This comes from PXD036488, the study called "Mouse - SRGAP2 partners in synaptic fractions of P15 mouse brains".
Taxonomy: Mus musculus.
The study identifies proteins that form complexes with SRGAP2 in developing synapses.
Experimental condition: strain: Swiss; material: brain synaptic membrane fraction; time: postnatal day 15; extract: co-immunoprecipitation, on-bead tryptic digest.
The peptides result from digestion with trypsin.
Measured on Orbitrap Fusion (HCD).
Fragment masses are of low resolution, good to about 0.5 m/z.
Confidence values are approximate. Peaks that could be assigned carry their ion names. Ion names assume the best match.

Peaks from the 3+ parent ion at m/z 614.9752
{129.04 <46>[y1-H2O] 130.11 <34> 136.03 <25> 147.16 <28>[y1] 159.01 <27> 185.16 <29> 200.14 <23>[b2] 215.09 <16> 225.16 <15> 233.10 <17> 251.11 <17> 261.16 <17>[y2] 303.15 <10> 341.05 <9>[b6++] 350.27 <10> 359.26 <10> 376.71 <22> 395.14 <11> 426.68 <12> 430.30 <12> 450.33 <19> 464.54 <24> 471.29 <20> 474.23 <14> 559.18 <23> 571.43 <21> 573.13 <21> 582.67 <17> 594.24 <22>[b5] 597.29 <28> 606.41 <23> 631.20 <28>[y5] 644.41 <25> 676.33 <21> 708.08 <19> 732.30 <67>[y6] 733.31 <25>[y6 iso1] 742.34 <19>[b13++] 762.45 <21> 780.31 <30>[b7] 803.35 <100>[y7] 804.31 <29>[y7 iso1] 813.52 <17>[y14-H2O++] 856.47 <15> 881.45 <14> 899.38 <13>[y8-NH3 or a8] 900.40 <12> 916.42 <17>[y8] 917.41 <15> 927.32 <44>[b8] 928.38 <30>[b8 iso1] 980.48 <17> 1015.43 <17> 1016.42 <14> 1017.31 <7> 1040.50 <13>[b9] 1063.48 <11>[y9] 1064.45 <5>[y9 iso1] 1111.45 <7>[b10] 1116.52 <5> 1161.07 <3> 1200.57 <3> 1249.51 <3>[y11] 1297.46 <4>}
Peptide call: AQEQHSVFLATDRVNQ, probability 99%
Mods: none | Molecular formula: C78H123N25O27 | Theoretical neutral mass: 1841.9020 Da | Error: +0.9 ppm | Intensity explained: 47% | Cleavages seen: 11 of 15 | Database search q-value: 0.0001 | Taxon: Mus musculus | Order taken from the database: A1-Q2, E3-H5, D12-R13